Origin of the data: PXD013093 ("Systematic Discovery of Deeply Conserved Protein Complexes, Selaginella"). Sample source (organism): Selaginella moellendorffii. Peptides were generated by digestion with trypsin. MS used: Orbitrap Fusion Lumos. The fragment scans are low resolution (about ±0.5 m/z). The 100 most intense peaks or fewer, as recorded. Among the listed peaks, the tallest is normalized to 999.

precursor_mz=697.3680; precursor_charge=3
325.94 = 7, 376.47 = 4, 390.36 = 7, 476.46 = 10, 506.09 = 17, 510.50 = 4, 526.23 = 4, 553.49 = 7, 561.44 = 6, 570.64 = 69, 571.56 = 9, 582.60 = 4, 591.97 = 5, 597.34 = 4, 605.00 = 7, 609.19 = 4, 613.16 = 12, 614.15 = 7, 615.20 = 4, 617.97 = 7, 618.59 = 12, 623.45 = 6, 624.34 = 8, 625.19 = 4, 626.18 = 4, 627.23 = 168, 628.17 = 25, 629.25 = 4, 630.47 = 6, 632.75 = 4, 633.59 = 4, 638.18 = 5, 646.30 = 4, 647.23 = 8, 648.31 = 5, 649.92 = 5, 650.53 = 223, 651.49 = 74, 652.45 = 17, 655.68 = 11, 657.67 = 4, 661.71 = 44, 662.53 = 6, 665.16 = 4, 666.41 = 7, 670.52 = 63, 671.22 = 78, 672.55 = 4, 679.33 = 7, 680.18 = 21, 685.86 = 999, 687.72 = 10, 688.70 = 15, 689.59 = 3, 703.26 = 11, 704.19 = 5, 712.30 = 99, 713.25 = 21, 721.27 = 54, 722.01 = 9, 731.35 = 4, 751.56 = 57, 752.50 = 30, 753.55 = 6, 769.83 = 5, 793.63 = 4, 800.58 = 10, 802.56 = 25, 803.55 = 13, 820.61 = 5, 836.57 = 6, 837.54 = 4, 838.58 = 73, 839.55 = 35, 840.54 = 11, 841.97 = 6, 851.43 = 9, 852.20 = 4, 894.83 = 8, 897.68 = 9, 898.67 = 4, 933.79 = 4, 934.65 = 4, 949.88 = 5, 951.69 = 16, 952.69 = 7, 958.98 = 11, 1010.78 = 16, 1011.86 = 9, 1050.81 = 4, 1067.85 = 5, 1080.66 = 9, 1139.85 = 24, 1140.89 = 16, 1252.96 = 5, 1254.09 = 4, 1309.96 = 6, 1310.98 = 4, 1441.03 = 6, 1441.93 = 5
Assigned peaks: b11(2+) (570.64), b12(2+) (627.23), y5 (650.53), y5 13C (651.49), b13-H2O(2+) (661.71), b13(2+) (670.52), b14-H2O(2+) (712.30), b14(2+) (721.27), y6 (751.56), y6 13C (752.50), y7 (838.58), y7 13C (839.55), b11 (1139.85), b11 13C (1140.89)
Proposed peptide: SDGTLRPVAIELSTPYSQR
Reliability: 90%
Share of listed intensity explained: 37% | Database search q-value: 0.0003 | Precursor neutral mass: 2089.082 Da | Order taken from the database: S1-E11, P15-R19